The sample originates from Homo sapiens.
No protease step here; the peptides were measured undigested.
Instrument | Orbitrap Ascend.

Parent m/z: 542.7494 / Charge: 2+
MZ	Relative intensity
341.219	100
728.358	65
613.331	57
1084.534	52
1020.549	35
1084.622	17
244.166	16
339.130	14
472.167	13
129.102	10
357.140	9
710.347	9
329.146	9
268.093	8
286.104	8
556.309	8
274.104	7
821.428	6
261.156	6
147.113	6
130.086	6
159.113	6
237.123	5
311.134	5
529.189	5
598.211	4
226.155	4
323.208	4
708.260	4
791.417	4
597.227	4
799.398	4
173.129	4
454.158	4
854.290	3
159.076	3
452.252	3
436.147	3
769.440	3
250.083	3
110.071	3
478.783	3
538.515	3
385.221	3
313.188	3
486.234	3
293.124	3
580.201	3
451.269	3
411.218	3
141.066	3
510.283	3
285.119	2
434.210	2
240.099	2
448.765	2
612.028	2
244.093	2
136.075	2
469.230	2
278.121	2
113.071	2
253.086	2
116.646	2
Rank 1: [Gln->pyro-Glu]-QSSADGSQPPK (confident, 99%)
Modifications: cyclisation to pyroglutamate on the N-terminus
Formula: C44H69N13O19
Calculated mass: 1083.4833 Da
Precursor mass error: +0.9 ppm
Share of listed intensity explained: 64%
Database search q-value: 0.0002
Organism: Homo sapiens
Precursor neutral mass: 1083.484 Da
Fragment annotation: y1-H2O at 129.102 | y1-NH3 at 130.086 | internal-SA-H2O at 141.066 | y1 at 147.113 | internal-SA at 159.076 | y2-H2O at 226.155 | internal-ADG at 244.093 | y2 at 244.166 | b3-H2O at 268.093 | internal-SAD at 274.104 | b3 at 286.104 | y3-H2O at 323.208 | a4 at 329.146 | b4-H2O at 339.130 | y3 at 341.219 | b4 at 357.140 | y4-H2O at 451.269 | y4-NH3 at 452.252 | b5-H2O at 454.158 | b5 at 472.167 | b6 at 529.189 | y5 at 556.309 | b7-H2O at 598.211 | y6 at 613.331 | y7-H2O at 710.347 | y7 at 728.358 | y8 at 799.398